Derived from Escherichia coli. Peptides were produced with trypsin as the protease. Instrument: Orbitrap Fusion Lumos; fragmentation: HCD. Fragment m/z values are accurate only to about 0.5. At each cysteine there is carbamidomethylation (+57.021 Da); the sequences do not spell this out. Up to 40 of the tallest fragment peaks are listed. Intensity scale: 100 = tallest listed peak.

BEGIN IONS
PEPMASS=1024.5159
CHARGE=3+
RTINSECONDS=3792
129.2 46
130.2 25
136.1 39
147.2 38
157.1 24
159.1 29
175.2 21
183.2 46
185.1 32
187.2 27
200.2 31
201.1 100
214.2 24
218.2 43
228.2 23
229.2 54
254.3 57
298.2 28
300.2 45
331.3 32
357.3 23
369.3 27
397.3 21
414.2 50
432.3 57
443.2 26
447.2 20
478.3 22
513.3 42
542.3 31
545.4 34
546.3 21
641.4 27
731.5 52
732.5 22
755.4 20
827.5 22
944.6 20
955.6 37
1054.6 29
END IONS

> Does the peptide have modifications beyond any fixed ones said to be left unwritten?
None.

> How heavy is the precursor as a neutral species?
By the relation M = (m/z − 1.00728) × 3, M is 3070.526 Da.

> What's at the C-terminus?
Residue: lysine (K).

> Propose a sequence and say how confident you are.
DIANVKGEQVVNIGSQDMNDNVWLTLAK (very likely, 90%)

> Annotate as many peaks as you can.
129.2 y1-H2O, 147.2 y1, 159.1 W immonium, 200.2 y2-H2O, 201.1 a2, 218.2 y2, 229.2 b2, 300.2 b3, 331.3 y3, 397.3 b4-NH3, 414.2 b4, 432.3 y4, 478.3 b9++, 513.3 b5, 545.4 y5, 641.4 b6, 731.5 y6, 732.5 y6 13C, 827.5 b8, 944.6 y8, 955.6 b9, 1054.6 b10

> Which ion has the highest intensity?
m/z 201.1 = a2; the first 2 residues (DI), charge 1+, minus CO.

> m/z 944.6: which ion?
The signal at m/z 944.6 corresponds to y8, namely the last 8 residues (NVWLTLAK), charge 1+.

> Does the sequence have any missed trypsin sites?
1: after K6.